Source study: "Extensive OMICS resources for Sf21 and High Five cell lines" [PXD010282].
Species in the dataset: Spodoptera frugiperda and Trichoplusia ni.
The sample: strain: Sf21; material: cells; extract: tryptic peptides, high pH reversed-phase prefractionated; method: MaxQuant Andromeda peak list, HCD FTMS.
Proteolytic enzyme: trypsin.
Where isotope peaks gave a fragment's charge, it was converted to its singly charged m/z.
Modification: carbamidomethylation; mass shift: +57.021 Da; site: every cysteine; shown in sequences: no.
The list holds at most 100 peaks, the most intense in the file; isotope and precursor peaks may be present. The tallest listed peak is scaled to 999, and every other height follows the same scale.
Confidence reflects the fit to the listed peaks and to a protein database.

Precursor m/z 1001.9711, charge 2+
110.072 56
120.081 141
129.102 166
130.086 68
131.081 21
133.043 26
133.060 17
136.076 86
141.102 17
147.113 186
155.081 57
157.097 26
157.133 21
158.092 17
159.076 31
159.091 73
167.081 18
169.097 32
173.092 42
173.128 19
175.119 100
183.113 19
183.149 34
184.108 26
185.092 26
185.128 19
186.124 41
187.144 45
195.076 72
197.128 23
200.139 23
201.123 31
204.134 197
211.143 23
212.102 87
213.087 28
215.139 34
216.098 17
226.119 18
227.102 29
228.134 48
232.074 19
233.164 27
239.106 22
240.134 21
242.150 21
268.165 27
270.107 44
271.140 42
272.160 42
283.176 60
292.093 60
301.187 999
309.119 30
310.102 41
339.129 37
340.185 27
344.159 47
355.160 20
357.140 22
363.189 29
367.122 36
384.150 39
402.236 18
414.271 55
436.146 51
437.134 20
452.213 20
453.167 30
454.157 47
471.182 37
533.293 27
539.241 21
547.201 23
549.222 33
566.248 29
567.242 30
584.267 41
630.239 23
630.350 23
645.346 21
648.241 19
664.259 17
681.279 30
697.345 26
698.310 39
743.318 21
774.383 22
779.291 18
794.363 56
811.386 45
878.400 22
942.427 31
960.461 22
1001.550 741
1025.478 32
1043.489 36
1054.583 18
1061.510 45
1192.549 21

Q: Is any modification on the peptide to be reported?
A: No reportable modification.

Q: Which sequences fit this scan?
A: NPDGSLNLMTWECAIPGK [0.99]

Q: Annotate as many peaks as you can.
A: y3 at 301.187; y2 at 204.134; y1 at 147.113; y1-H2O at 129.102; b2 at 212.102; Imm-W at 159.091; b2-NH3 at 195.076; y1-NH3 at 130.086; y3-H2O at 283.176; int PG at 155.081; b8-NH3 at 794.363; y4 at 414.271; int LN at 228.134; b5-NH3 at 454.157; y9 at 1061.510; b8 at 811.386; int PDG at 270.107; b6 at 584.267; y2-H2O at 186.124; b3-NH3 at 310.102; b4 at 384.150; b7 at 698.310; b5 at 471.182; b10 at 1043.489; b4-NH3 at 367.122; int IP-CO at 183.149; b10-H2O at 1025.478; int SL at 201.123; b9 at 942.427; b6-NH3 at 567.242; b7-NH3 at 681.279; b5-H2O at 453.167; b3-H2O at 309.119; int PD at 213.087; int IPG at 268.165; int PD-CO at 185.092; a2 at 184.108; Imm-C(cam) at 133.043; int LN-CO at 200.139; int IP at 211.143; y8 at 960.461; y7 at 774.383; int PDGS at 357.140; y10 at 1192.549; int AI-CO at 157.133; y6 at 645.346; int AI at 185.128; int SL-H2O at 183.113; int SL-CO at 173.128; int CA at 232.074

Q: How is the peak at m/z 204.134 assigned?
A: The peak at m/z 204.134 belongs to y2, i.e. the last 2 residues (GK), charge 1+.